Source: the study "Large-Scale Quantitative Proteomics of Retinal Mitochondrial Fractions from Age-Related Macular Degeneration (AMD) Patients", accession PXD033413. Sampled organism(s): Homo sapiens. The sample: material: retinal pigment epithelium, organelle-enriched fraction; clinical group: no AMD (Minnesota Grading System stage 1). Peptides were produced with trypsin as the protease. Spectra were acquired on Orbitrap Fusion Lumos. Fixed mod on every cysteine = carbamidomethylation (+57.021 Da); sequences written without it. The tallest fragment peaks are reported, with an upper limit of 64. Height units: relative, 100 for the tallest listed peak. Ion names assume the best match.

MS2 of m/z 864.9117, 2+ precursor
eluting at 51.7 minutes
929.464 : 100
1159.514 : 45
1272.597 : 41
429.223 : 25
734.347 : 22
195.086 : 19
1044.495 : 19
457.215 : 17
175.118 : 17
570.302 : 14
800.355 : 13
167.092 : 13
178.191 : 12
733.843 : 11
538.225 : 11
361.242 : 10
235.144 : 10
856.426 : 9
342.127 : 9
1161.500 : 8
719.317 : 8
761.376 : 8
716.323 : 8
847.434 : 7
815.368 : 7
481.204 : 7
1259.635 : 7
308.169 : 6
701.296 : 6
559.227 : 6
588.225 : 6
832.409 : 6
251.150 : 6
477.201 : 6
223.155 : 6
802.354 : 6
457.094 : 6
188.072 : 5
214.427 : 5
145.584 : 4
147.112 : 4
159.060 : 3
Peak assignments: y1 (175.12), y6 (761.38), y7 (832.41), y8 (929.46), y9 (1044.50), y10 (1159.51), y11 (1272.60), y13++ (733.84), y14++ (815.37), b4 (457.22), b5 (570.30), b7 (800.36), a2 (235.14), a4 (429.22), internal GH-CO (167.09), internal GH (195.09), internal HL-CO (223.16), internal HL (251.15), internal GHL (308.17), internal HLDD (481.20)
Top hit: VYGHLDDPASQEIER
Confidence: very strong
Calculated mass: 1727.8115 Da
Precursor error: -1.5 ppm
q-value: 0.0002
Source protein: Aconitate hydratase, mitochondrial (ACO2, Q99798)
Protein positions: 70-84
Peptide ends: one end was not made by the enzyme